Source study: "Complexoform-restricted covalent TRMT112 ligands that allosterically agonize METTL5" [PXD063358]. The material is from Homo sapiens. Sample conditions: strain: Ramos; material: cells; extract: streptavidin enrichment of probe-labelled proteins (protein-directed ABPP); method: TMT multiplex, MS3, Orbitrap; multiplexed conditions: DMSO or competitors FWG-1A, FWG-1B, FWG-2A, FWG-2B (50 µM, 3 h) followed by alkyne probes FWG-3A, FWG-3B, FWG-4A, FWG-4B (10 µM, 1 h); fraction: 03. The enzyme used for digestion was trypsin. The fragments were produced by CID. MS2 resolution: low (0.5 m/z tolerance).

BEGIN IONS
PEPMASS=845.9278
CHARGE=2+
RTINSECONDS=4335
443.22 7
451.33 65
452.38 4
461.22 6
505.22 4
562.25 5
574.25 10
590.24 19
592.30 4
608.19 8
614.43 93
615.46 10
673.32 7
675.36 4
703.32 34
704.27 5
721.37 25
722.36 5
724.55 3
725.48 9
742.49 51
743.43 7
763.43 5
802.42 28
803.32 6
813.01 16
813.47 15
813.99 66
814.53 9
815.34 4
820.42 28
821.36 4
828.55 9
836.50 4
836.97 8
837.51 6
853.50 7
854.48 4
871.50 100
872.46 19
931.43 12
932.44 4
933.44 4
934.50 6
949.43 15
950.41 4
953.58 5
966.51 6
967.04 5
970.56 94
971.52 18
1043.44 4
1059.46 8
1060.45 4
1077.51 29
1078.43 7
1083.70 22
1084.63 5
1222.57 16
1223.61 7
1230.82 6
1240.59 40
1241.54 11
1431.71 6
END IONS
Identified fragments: [(443.22, "b4-H2O"), (451.33, "y1"), (452.38, "y1 13C"), (461.22, "b4"), (590.24, "b5-H2O"), (608.19, "b5"), (614.43, "y2"), (615.46, "y2 13C"), (703.32, "b6-H2O"), (704.27, "b6-H2O 13C"), (721.37, "b6"), (722.36, "b6 13C"), (724.55, "y3-H2O"), (725.48, "y3-NH3"), (742.49, "y3"), (743.43, "y3 13C"), (802.42, "b7-H2O"), (803.32, "b7-H2O 13C"), (820.42, "b7"), (821.36, "b7 13C"), (836.97, "precursor-H2O++"), (853.50, "y4-H2O"), (871.50, "y4"), (872.46, "y4 13C"), (931.43, "b8-H2O"), (932.44, "b8-H2O 13C"), (949.43, "b8"), (950.41, "b8 13C"), (953.58, "y5-NH3"), (970.56, "y5"), (971.52, "y5 13C"), (1059.46, "b9-H2O"), (1077.51, "b9"), (1078.43, "b9 13C"), (1083.70, "y6"), (1084.63, "y6 13C"), (1222.57, "b10-H2O"), (1230.82, "y7"), (1240.59, "b10"), (1241.54, "b10 13C")]
Best candidate: ESEDFIVEQYK(tmtpro) (confident, 99%)
Modifications: a TMTpro tag on K11
Monoisotopic mass: 1689.8422 Da
Order taken from the database: E1-D4